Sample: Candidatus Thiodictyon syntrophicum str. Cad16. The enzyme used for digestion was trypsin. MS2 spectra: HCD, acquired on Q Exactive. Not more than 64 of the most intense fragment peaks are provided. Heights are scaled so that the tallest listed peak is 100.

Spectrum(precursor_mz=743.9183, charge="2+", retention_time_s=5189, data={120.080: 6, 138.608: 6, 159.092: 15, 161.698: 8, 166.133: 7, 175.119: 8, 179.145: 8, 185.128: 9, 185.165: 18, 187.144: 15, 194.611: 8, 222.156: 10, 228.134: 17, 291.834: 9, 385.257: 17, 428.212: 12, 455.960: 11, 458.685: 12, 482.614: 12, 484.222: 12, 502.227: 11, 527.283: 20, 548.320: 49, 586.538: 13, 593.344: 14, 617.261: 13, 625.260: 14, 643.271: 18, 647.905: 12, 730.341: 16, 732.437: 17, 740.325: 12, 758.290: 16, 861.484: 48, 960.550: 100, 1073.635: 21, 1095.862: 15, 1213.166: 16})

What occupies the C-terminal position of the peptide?
R, arginine.

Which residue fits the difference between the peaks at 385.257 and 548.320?
Gap: 163.063 | Match: tyrosine (Y) | Residue mass: 163.063

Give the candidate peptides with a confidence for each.
  ADVQLVEALYPLR, very strong

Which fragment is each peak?
175.119 = y1+ | 385.257 = y3+ | 548.320 = y4+ | 732.437 = y6+ | 861.484 = y7+ | 960.550 = y8+ | 1073.635 = y9+ | 527.283 = b5+ | 185.128 = internal-AL | 228.134 = internal-VQ

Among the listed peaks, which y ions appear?
y1, y3, y4, y6, y7, y8 and y9.

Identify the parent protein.
Uncharacterized protein (THSYN_30745, A0A2K8UIC2), residues 79 to 91.